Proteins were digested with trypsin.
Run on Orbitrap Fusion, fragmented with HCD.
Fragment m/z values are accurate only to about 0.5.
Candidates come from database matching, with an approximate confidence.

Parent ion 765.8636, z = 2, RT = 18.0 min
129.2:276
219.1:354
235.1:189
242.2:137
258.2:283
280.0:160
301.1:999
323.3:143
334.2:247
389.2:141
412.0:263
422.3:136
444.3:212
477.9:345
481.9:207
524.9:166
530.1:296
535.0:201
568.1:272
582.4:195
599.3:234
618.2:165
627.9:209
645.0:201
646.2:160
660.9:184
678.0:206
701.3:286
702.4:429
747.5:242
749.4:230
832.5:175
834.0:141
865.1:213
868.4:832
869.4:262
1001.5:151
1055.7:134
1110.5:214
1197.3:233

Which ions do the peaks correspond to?
ion	m/z
y3	301.1
y5	530.1
y8	868.4
y11	1110.5
y12	1197.3
y12^2	599.3
b2	219.1
b3	334.2
b5	477.9
b6	535.0
b10	1001.5
b7-H2O	645.0
y8 M+1	869.4

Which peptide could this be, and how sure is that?
M[Oxidation]ADSGGQPQITQPGK
Confidence: high

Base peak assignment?
Peak at m/z 301.1, assigned y3: the last 3 residues (PGK), charge 1+.

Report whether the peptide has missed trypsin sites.
The peptide contains none.

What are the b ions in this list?
b2, b3, b5, b6 and b10.

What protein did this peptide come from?
Protein NDRG2 (ndrg2, Q7ZY73), residues 284 to 298 (not unique: other genes encoding it, 4).